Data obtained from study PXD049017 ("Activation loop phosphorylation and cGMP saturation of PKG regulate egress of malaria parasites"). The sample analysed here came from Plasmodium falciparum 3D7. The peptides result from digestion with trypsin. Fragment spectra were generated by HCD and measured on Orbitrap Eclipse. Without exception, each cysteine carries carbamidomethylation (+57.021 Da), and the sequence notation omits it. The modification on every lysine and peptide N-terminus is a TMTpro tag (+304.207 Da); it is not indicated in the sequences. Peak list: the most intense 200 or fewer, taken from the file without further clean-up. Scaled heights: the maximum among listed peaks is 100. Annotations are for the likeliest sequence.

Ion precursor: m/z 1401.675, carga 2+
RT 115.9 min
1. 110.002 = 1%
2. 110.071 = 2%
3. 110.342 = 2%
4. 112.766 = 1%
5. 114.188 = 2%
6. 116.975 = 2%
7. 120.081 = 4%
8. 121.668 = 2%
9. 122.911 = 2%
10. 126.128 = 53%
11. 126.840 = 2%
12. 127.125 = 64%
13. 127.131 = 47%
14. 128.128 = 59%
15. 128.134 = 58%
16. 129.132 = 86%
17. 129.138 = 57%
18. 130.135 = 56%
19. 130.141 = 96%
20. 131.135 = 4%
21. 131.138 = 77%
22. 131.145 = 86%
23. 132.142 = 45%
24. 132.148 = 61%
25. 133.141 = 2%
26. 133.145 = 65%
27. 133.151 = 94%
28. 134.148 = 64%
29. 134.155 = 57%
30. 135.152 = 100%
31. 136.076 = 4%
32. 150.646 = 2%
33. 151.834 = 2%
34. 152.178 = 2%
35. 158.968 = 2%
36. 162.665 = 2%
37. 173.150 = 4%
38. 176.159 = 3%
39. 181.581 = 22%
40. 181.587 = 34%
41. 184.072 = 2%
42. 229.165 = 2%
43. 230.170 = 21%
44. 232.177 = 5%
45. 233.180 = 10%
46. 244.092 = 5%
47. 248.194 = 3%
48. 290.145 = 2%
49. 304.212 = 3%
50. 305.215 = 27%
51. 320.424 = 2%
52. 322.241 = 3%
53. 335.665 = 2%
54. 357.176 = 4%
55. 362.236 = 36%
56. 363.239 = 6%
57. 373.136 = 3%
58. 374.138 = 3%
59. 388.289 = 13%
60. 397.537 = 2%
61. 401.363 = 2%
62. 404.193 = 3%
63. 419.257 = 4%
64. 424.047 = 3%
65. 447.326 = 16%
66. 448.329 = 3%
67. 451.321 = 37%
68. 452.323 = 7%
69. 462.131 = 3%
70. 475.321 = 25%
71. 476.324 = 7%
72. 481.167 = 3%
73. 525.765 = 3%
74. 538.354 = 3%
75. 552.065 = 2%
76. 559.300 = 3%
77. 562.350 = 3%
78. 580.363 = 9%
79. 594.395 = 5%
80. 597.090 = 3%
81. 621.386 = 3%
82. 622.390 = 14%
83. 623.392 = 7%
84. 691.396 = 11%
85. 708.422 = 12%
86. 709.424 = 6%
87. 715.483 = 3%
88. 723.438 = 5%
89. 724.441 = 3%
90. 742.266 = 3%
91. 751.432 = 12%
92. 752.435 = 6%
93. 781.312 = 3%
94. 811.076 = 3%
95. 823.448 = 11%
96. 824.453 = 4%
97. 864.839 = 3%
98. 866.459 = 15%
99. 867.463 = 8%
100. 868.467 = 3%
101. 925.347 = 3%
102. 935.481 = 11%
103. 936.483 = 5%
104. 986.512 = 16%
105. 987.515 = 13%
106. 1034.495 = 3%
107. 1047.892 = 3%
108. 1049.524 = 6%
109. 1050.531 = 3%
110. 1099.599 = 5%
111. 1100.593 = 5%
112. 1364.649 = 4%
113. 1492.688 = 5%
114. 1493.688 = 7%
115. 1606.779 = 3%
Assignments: 120.081 [F immonium]; 126.128 [reporter]; 127.125 [reporter]; 127.131 [reporter]; 128.128 [reporter]; 128.134 [reporter]; 129.132 [reporter]; 129.138 [reporter]; 130.135 [reporter]; 130.141 [reporter]; 131.135 [reporter]; 131.138 [reporter]; 131.145 [reporter]; 132.142 [reporter]; 132.148 [reporter]; 133.141 [reporter]; 133.145 [reporter]; 133.151 [reporter]; 134.148 [reporter]; 134.155 [reporter]; 135.152 [reporter]; 136.076 [Y immonium]; 244.092 [int EN]; 305.215 [cleaved tag]; 357.176 [int NEI]; 362.236 [b1]; 363.239 [b1 isotope]; 373.136 [int ENE]; 447.326 [a2]; 448.329 [a2 isotope]; 451.321 [y1]; 452.323 [y1 isotope]; 475.321 [b2]; 476.324 [b2 isotope]; 562.350 [y2-H2O]; 580.363 [y2]; 594.395 [a3]; 622.390 [b3]; 623.392 [b3 isotope]; 691.396 [y3-NH3]; 708.422 [y3]; 709.424 [y3 isotope]; 723.438 [a4]; 724.441 [a4 isotope]; 751.432 [b4]; 752.435 [b4 isotope]; 823.448 [y4]; 824.453 [y4 isotope]; 866.459 [b5]; 867.463 [b5 isotope]; 868.467 [b5 2nd isotope]; 935.481 [b6-H3PO4]; 936.483 [b6-H3PO4 isotope]; 986.512 [y5]; 987.515 [y5 isotope]; 1049.524 [b8-H3PO4]; 1050.531 [b8-H3PO4 isotope]; 1099.599 [y6]; 1100.593 [y6 isotope]; 1492.688 [b12-H3PO4]; 1493.688 [b12-H3PO4 isotope]
Match: GIFEDS[+79.9663]GGAENEIIYDQEK, almost certain
Molecular formula: C107[13C]14H187N24[15N]4O45P
Calculated mass: 2801.3294 Da
Cleavages seen: 11 of 18
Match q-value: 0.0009
From protein: Uncharacterized protein (PF3D7_0822900, Q8IB63)
Taxon: Plasmodium falciparum
Neutral mass: 2801.335 Da